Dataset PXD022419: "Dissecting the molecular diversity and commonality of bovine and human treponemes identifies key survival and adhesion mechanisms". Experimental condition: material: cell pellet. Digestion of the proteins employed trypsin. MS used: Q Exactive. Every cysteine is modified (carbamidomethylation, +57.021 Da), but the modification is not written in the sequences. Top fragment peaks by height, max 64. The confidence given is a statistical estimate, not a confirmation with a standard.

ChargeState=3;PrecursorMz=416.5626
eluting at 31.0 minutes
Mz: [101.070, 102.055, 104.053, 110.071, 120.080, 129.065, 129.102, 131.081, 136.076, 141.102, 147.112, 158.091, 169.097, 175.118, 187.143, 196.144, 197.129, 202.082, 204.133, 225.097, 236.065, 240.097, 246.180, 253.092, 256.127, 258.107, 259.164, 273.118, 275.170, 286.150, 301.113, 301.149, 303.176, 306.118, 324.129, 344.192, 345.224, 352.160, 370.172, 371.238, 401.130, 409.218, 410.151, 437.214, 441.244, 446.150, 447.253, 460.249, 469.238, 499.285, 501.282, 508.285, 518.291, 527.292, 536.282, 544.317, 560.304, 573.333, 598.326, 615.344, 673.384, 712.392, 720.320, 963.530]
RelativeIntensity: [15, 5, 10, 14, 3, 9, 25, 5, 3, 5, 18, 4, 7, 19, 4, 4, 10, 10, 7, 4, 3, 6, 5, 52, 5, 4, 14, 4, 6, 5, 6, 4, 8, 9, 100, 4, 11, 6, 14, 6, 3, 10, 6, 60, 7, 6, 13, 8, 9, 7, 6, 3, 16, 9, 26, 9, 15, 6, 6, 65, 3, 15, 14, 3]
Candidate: DHAIVPPASNVK (prob. 99%)
PTMs: none; Formula: C55H90N16O17; Precursor mass error: -0.8 ppm; Explained intensity: 65%; Cleavages seen: 9 of 11; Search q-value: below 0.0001; Protein match: Peroxiredoxin (HMPREF9195_00992, A0AA87NME5); Neutral mass: 1246.666 Da; Stretches of unproven order: D1-H2, S9-N10
Assignments:
mz,ion
147.112,y1 +K
246.180,y2 +V
447.253,y4 +SN
518.291,y5 +A
615.344,y6 +P
712.392,y7 +P
253.092,b2 +DH
324.129,b3 +A
437.214,b4 +I
536.282,b5 +V
129.102,y1-H2O
306.118,b3-H2O
225.097,a2
409.218,a4
508.285,a5
141.102,int. PA-CO
169.097,int. PA
197.129,int. VP
202.082,int. SN
256.127,int. PAS
273.118,int. ASN
301.149,int. SNV
370.172,int. PASN
469.238,int. PASNV
110.071,imm. H